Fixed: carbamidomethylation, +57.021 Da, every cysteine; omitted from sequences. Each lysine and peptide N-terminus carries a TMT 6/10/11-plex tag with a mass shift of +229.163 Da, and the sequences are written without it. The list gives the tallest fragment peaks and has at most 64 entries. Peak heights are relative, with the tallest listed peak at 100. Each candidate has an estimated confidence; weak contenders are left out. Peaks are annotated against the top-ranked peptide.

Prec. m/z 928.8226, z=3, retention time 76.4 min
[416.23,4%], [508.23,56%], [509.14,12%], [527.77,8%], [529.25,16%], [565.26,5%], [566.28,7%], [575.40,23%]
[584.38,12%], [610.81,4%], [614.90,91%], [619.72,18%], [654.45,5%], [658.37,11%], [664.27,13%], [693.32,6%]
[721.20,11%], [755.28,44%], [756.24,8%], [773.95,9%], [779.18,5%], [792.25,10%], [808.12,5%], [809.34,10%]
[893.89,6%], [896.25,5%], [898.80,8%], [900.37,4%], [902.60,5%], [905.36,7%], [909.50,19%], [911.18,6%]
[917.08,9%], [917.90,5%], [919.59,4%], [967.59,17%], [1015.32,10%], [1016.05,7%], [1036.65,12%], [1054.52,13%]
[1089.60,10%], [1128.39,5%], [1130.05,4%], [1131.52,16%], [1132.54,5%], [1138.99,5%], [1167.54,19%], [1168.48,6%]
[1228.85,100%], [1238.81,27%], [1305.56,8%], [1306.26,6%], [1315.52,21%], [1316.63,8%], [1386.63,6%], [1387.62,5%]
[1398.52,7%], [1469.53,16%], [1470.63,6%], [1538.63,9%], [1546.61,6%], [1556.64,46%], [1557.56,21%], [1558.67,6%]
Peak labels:
508.23: y4
664.27: y6
792.25: y7
905.36: y8
1131.52: y10
566.28: y10 2+
614.90: y11 2+
1315.52: y12
658.37: y12 2+
1386.63: y13
1546.61: y14
773.95: y14 2+
809.34: y15 2+
909.50: y17 2+
1015.32: y19 2+
1128.39: y21 2+
1228.85: y23 2+
416.23: b2
529.25: b3
755.28: b5
1054.52: b8
527.77: b8 2+
1167.54: b9
584.38: b9 2+
1238.81: b10
619.72: b10 2+
1398.52: b11
1469.53: b12
1556.64: b13
1089.60: b19 2+
1138.99: b20 2+
1305.56: b23 2+
900.37: y17-H2O 2+
1538.63: b13-H2O
1130.05: b20-H2O 2+
509.14: y4 isotope
756.24: b5 isotope
1132.54: y10 isotope
1168.48: b9 isotope
1316.63: y12 isotope
1387.62: y13 isotope
1470.63: b12 isotope
1557.56: b13 isotope
Proposed peptide: VSLPEPDSIACASPPELQGVPVHR
Estimated probability: 99%
Modifications: only the fixed ones
Molecular formula: C119[13C]4H199N32[15N]O38S
Precursor mass error: -0.7 ppm
Cleavages seen: 18 of 23
Source protein: Immunoglobulin superfamily containing leucine-rich repeat protein 2 (Islr2, Q5RKR3)
Location: 201-224
Organism: Mus musculus

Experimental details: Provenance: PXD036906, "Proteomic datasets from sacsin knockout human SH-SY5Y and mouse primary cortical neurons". Sample species: Mus musculus. Proteins were digested with trypsin. Method used for fragmentation: CID. Fragment tolerance: 0.5 m/z.